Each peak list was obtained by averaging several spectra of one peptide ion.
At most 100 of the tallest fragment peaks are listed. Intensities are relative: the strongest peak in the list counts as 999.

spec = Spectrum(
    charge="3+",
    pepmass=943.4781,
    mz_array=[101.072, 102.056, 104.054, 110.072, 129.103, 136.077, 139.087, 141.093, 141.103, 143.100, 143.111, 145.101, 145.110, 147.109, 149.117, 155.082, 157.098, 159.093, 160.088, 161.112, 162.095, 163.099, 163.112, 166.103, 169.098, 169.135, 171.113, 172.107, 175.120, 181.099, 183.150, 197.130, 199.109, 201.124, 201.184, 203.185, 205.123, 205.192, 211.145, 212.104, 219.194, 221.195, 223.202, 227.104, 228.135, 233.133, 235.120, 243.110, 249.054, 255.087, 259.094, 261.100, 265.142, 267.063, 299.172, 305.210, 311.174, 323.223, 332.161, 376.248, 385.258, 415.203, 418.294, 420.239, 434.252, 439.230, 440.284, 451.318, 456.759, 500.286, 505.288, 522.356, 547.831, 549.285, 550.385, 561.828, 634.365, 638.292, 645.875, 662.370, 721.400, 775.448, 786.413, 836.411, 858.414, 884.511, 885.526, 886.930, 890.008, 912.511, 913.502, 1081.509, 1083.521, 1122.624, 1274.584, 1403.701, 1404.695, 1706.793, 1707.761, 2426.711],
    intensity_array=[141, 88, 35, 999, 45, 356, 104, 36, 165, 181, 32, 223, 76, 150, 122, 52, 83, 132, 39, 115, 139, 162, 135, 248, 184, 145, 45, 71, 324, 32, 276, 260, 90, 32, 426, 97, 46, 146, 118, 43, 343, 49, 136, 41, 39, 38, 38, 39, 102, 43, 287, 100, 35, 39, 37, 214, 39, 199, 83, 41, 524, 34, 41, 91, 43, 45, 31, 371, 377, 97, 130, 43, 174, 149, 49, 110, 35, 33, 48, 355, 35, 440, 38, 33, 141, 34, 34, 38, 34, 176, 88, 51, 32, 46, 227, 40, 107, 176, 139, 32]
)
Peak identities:
- imm. E, 102.056
- imm. H, 110.072
- imm. Y, 136.077
- imm. W, 159.093
- y1, 175.120
- whole tag, 305.210
- internal-PAY, 332.161
- y3, 385.258
- b1, 420.239
- b5^2+, 456.759
- y4, 500.286
- b6^2+, 505.288
- b2, 549.285
- b7^2+, 561.828
- a3, 634.365
- b9^2+, 645.875
- b3, 662.370
- b4, 775.448
- y7, 858.414
- a5, 884.511
- a5 M+1, 885.526
- b5, 912.511
- b5 M+1, 913.502
- y11, 1274.584
- y15, 1706.793
Candidates, best first: {"(+304.21)-DEIIHPLPAYTPGFDGWDDPLR": "leaning, 80%", "(+304.21)-DEIIHPLPAYTPGFDGWN(+0.98)DPLR": "doubtful, 10%"}

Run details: The sample was prepared from Escherichia coli. The experiment used HCD for fragmentation.